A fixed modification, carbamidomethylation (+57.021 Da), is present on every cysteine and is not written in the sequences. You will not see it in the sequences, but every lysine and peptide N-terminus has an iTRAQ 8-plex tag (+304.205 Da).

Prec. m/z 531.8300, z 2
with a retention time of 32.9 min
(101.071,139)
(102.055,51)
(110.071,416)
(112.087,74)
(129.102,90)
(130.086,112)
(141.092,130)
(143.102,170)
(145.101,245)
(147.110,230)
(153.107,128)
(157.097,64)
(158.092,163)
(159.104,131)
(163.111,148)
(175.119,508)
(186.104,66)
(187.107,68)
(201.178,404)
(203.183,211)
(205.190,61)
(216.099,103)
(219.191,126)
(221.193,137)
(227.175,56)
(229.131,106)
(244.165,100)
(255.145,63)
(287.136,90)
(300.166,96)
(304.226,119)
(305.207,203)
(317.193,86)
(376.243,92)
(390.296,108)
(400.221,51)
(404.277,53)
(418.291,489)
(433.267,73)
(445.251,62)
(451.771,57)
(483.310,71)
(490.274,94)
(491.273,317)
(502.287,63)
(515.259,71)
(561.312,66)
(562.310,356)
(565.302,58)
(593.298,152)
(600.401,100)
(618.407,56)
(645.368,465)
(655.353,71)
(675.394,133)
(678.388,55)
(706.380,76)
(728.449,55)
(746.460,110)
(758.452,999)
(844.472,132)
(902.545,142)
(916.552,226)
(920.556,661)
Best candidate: LLSQAAR 75%
Observed mass: 1061.645 Da
Peak labels: 175.119 [y1+]; 317.193 [y3+]; 445.251 [y4+]; 645.368 [y6+]; 418.291 [b1+]; 618.407 [b3+]; 746.460 [b4+]; 158.092 [y1-NH3+]; 229.131 [y2-NH3+]; 300.166 [y3-NH3+]; 515.259 [y5-NH3+]; 600.401 [b3-H2O+]; 728.449 [b4-H2O+]; 390.296 [a1+]; 287.136 [internal SQA]; 400.221 [internal LSQA]; 101.071 [immonium Q]; 112.087 [immonium R-NH3]

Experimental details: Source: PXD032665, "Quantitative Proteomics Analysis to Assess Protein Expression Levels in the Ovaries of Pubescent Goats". Species sampled: Capra hircus. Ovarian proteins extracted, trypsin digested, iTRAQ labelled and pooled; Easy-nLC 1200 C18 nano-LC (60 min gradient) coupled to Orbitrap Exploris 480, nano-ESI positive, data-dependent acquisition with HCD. Sample details: strain: Anhui white goat; material: ovary; itraq mix: prepubertal and pubertal ovaries. Protease for the digest: trypsin.